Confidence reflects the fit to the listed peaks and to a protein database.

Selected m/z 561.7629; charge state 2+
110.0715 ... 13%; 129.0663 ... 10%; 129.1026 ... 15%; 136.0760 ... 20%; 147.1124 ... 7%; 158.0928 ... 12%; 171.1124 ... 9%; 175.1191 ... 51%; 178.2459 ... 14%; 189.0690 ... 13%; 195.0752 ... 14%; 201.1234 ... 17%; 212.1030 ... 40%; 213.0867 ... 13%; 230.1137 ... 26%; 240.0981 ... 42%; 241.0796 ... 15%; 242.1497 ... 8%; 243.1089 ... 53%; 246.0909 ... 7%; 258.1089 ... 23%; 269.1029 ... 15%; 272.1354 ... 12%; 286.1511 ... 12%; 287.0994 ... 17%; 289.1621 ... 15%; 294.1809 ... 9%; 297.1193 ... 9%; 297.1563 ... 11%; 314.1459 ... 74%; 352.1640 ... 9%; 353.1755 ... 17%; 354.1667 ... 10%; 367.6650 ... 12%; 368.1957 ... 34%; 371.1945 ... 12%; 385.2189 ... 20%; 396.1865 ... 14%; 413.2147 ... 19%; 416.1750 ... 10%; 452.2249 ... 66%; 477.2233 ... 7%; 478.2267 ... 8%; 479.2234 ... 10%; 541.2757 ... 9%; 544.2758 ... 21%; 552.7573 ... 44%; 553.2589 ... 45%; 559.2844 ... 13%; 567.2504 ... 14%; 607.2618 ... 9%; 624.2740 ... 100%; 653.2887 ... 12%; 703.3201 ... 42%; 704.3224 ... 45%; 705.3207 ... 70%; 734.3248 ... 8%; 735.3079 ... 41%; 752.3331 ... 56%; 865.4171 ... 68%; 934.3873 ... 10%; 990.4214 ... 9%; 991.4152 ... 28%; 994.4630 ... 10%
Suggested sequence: QELQGDYNR
Posterior probability: 99%
Mods: none | Mass error: +1.0 ppm | Explained intensity: 48% | Cleavages seen: 8 of 8 | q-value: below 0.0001 | Measured neutral mass: 1121.511 Da
Interpreted peaks: 175.1191 is y1 +R, 289.1621 is y2 +N, 452.2249 is y3 +Y, 567.2504 is y4 +D, 624.2740 is y5 +G, 752.3331 is y6 +Q, 865.4171 is y7 +L, 994.4630 is y8 +E, 258.1089 is b2 +QE, 371.1945 is b3 +L, 158.0928 is y1-17, 272.1354 is y2-17, 734.3248 is y6-18, 735.3079 is y6-17, 367.6650 is y6-18(2+), 240.0981 is b2-18, 241.0796 is b2-17, 354.1667 is b3-17, 653.2887 is b6-18, 230.1137 is a2, 552.7573 is precursor-18(2+), 242.1497 is int(LQ), 136.0760 is imm(Y), 553.2589 is precursor-18(2+) M+1

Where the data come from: Sampled organism(s): Moorella thermoacetica ATCC 39073. Conditions of this sample: strain: ATCC 39073. The digest was prepared with trypsin. Instrument: Orbitrap Fusion Lumos; fragmentation: HCD.